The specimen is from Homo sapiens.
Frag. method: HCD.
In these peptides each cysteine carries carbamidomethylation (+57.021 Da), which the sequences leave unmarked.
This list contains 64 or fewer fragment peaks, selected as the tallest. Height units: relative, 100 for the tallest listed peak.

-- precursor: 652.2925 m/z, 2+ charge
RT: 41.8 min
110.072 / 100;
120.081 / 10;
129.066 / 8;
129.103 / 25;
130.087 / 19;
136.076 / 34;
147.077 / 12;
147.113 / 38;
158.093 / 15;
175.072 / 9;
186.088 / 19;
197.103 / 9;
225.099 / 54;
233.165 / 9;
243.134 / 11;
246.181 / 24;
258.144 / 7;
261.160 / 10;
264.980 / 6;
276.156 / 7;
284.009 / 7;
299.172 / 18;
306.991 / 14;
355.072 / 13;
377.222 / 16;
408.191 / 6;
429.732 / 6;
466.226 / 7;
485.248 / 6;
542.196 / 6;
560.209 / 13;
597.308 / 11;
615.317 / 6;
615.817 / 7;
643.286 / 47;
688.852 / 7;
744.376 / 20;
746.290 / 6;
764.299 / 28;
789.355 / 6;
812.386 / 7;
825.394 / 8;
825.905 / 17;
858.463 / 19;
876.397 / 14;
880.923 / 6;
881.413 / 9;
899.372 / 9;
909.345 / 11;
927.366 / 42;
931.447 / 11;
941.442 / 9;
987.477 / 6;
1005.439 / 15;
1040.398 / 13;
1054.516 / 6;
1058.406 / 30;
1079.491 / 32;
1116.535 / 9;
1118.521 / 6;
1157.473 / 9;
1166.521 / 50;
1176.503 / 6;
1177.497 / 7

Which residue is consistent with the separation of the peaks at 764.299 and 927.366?
For a gap of 163.067, the match is tyrosine (Y), with residue mass 163.063.

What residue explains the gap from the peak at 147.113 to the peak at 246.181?
The spacing of 99.068 matches valine (V), whose residue mass is 99.068.

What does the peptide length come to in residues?
11 residues in total.

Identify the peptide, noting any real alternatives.
* HSGYDFGYMVK 99%

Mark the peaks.
* 147.113 = y1
* 246.181 = y2
* 377.222 = y3
* 597.308 = y5
* 744.376 = y6
* 1079.491 = y9
* 1166.521 = y10
* 225.099 = b2
* 560.209 = b5
* 764.299 = b7
* 927.366 = b8
* 1058.406 = b9
* 1157.473 = b10
* 129.103 = y1-H2O
* 130.087 = y1-NH3
* 1005.439 = y8-NH3
* 542.196 = b5-H2O
* 746.290 = b7-H2O
* 1040.398 = b9-H2O
* 197.103 = a2
* 899.372 = a8
* 643.286 = parent-H2O^2
* 110.072 = imm. H
* 120.081 = imm. F
* 136.076 = imm. Y

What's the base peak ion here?
The peak at m/z 110.072 belongs to imm. H, i.e. the immonium ion of histidine.

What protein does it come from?
CCR4-NOT transcription complex subunit 8 (CNOT8, Q9UFF9), residues 157 to 167.

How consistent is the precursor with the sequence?
Compared with the calculated m/z (652.2924), the error amounts to +0.1 ppm.